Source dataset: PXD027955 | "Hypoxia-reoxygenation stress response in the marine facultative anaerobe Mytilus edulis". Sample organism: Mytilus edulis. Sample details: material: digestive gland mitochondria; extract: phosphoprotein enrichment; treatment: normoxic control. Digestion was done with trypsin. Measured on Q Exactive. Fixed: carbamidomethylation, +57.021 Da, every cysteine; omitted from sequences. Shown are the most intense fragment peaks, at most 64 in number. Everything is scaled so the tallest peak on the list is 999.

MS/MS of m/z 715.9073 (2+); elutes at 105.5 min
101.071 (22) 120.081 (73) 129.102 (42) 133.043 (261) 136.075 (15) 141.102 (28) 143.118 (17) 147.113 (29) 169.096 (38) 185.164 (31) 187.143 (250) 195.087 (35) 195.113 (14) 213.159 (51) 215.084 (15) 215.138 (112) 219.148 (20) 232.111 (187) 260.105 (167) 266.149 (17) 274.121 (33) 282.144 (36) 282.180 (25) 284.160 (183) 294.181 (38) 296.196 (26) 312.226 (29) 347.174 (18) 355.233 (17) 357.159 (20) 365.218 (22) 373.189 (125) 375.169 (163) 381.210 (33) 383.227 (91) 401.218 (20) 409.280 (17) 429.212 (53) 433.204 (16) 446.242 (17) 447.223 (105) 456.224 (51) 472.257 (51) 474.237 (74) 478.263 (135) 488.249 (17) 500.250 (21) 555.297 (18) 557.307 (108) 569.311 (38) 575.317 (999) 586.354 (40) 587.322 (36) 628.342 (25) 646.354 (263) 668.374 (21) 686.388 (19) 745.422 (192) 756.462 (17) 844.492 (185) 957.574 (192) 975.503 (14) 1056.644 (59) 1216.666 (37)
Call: TLCVLVVAPPSFK, 0.99
Theoretical neutral mass: 1429.8003 Da | Measured neutral mass: 1429.800 Da | Residues whose order the peaks leave open: T1-L2
Fragment assignments:
| m/z | ion |
|---|---|
| 120.081 | immonium F |
| 129.102 | y1-H2O |
| 133.043 | immonium C(cam) |
| 141.102 | internal AP-CO |
| 147.113 | y1 |
| 169.096 | internal AP |
| 185.164 | internal VL-CO |
| 187.143 | a2 |
| 195.113 | internal PP |
| 213.159 | internal VL |
| 215.138 | b2 |
| 232.111 | internal CV-CO |
| 260.105 | internal CV |
| 266.149 | internal APP |
| 274.121 | internal LC |
| 282.144 | internal PPS |
| 294.181 | y2 |
| 312.226 | internal VLV |
| 347.174 | a3 |
| 357.159 | b3-H2O |
| 365.218 | internal VAPP |
| 373.189 | internal LCV |
| 375.169 | b3 |
| 381.210 | y3 |
| 429.212 | internal PPSF |
| 446.242 | a4 |
| 456.224 | b4-H2O |
| 472.257 | internal CVLV |
| 474.237 | b4 |
| 478.263 | y4 |
| 557.307 | y5-H2O |
| 569.311 | b5-H2O |
| 575.317 | y5 |
| 587.322 | b5 |
| 628.342 | y6-H2O |
| 646.354 | y6 |
| 668.374 | b6-H2O |
| 686.388 | b6 |
| 745.422 | y7 |
| 844.492 | y8 |
| 957.574 | y9 |
| 1056.644 | y10 |
| 1216.666 | y11 |